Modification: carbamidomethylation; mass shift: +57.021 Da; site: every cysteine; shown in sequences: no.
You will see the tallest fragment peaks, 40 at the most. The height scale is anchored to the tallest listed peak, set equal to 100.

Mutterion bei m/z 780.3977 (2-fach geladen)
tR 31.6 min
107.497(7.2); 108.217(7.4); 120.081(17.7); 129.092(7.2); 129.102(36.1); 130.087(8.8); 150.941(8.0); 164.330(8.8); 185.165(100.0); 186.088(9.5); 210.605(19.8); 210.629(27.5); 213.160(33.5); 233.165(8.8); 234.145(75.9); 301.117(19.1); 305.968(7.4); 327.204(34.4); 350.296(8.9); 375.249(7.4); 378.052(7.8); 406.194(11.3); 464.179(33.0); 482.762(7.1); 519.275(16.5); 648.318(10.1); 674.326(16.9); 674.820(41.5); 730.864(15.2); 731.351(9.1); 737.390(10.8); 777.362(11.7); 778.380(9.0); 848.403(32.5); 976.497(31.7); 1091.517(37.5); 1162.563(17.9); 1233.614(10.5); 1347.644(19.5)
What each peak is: 129.102 y_1-H2O, 130.087 y_1-NH3, 185.165 a_2, 186.088 internal NA, 213.160 b_2, 234.145 y_2, 327.204 b_3, 406.194 y_4, 519.275 y_5, 648.318 y_6, 674.326 y_13++, 730.864 y_14++, 777.362 y_7, 848.403 y_8, 976.497 y_9, 1091.517 y_10, 1162.563 y_11, 1233.614 y_12, 1347.644 y_13
Leading candidate: VINAADKAEELGN[Deamidated]SK - very high
Cleavages seen: 12 of 14 | Protein: Indole pyruvate ferredoxin/flavodoxin oxidoreductase (iorB, Q181W6) | Species: Clostridioides difficile | Neutral mass: 1558.781 Da | Residues the ladder does not order: G12-N13, S14-K15

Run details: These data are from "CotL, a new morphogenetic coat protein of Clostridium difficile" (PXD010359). The origin of the sample is Clostridioides difficile 630. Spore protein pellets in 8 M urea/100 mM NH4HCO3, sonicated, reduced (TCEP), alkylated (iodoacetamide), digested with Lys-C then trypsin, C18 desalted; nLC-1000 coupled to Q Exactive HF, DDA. Conditions of this sample: strain: 630; material: spores; extract: total spore proteins, urea 8 M. The digest was prepared with trypsin. Spectra from Q Exactive HF, fragmentation method HCD.